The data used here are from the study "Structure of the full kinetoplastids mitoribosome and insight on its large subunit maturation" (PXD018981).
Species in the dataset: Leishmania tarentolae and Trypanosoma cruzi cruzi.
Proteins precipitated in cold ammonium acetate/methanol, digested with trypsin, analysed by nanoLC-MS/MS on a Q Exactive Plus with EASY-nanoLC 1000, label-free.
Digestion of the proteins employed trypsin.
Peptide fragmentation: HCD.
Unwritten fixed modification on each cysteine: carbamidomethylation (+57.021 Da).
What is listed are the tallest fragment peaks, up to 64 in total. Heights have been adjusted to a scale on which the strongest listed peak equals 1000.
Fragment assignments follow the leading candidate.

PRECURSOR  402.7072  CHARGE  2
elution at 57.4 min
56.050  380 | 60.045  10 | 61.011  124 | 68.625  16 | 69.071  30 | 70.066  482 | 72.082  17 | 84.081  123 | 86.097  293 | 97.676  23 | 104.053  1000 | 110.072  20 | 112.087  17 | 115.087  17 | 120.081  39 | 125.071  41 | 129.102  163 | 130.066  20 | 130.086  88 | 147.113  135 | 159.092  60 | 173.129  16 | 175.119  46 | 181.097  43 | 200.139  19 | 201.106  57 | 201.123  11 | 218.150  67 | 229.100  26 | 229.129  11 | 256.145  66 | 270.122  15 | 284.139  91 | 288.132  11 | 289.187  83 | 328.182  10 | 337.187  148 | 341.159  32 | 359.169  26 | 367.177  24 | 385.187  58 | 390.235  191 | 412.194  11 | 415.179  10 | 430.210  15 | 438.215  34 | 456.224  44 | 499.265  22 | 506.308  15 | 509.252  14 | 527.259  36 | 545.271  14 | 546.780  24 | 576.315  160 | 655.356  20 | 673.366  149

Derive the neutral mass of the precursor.
Neutral mass = 2 × (m/z − 1.00728) = 803.400 Da.

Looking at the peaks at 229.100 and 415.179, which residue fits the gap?
The distance between the peaks is 186.079, which fits the residue mass of tryptophan (W), 186.079.

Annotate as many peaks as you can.
147.113 = y1 +K, 218.150 = y2 +A, 289.187 = y3 +A, 390.235 = y4 +T, 576.315 = y5 +W, 673.366 = y6 +P, 337.187 = y6^2, 229.100 = b2 +MP, 415.179 = b3 +W, 129.102 = y1-H2O, 130.086 = y1-NH3, 200.139 = y2-H2O, 201.123 = y2-NH3, 655.356 = y6-H2O, 328.182 = y6-H2O^2, 201.106 = a2, 256.145 = internal PW-CO, 270.122 = internal WT-H2O, 284.139 = internal PW, 288.132 = internal WT, 341.159 = internal WTA-H2O, 359.169 = internal WTA, 367.177 = internal PWT-H2O, 385.187 = internal PWT, 430.210 = internal WTAA, 456.224 = internal PWTA, 527.259 = internal PWTAA, 70.066 = imm(P), 84.081 = imm(K-NH3), 104.053 = imm(M), 159.092 = imm(W)

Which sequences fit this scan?
MPWTAAK, very high, 99%

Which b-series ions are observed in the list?
b2 and b3.